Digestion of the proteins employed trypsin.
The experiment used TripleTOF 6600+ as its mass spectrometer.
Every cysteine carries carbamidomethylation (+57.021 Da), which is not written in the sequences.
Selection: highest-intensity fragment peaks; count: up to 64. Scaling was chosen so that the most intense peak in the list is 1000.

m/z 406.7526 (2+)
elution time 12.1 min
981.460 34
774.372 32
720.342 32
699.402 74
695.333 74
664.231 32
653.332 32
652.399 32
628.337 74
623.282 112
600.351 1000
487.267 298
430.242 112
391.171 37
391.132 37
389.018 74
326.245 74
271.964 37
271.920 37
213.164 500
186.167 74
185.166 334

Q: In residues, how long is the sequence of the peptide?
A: The peptide is 8 residues long.

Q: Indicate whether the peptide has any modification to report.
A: Negative.

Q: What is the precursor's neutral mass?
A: 811.491 Da, obtained as 2 × (m/z − 1.00728).

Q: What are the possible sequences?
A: LVLGSAPR
Estimated confidence: 99%

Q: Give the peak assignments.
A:
* 185.166 = a2+
* 213.164 = b2+
* 326.245 = b3+
* 430.242 = y4+
* 487.267 = y5+
* 600.351 = y6+

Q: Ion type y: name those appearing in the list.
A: y4, y5 and y6.

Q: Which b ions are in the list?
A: b2 and b3.